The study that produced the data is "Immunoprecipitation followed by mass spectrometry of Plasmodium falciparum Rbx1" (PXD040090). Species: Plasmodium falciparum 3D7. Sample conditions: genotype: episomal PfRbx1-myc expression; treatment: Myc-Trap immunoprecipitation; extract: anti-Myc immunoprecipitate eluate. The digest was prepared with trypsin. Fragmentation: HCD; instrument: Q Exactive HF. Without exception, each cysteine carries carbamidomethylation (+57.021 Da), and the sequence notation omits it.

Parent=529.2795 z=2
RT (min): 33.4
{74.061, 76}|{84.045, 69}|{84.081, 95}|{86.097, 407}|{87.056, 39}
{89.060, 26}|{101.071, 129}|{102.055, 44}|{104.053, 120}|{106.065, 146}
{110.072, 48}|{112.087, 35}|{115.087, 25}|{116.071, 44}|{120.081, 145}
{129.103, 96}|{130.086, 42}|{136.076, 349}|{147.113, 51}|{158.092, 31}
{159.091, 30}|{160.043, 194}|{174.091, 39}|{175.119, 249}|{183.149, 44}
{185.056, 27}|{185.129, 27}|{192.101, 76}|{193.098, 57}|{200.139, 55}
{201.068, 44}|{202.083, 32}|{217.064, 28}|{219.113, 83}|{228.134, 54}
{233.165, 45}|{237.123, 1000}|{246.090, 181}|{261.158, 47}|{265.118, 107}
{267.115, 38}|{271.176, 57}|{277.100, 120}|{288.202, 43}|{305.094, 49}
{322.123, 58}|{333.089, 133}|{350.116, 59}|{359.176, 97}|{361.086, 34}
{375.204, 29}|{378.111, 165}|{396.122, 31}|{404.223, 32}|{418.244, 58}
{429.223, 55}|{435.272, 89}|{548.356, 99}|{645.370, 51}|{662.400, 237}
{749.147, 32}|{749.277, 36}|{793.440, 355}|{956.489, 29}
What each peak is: 74.061 a(1) | 86.097 immonium L/I | 87.056 immonium N | 104.053 immonium M | 112.087 immonium R-NH3 | 120.081 immonium F | 136.076 immonium Y | 158.092 y(1)-NH3 | 175.119 y(1) | 200.139 int. NI-CO | 228.134 int. NI | 233.165 int. IF-CO | 237.123 a(2) | 246.090 int. MN | 261.158 int. IF | 265.118 b(2) | 271.176 y(2)-NH3 | 288.202 y(2) | 359.176 int. MNI | 375.204 int. NIF | 418.244 y(3)-NH3 | 435.272 y(3) | 548.356 y(4) | 645.370 y(5)-NH3 | 662.400 y(5) | 793.440 y(6)
Rank 1: TYMNIFLR
Estimated probability: 0.99
Other contenders: nothing close
Theoretical neutral mass: 1056.5426 Da | Precursor mass error: +1.7 ppm | From protein: AP-3 complex subunit beta, putative (PF3D7_0613500, C6KSX7) | Neutral mass: 1056.544 Da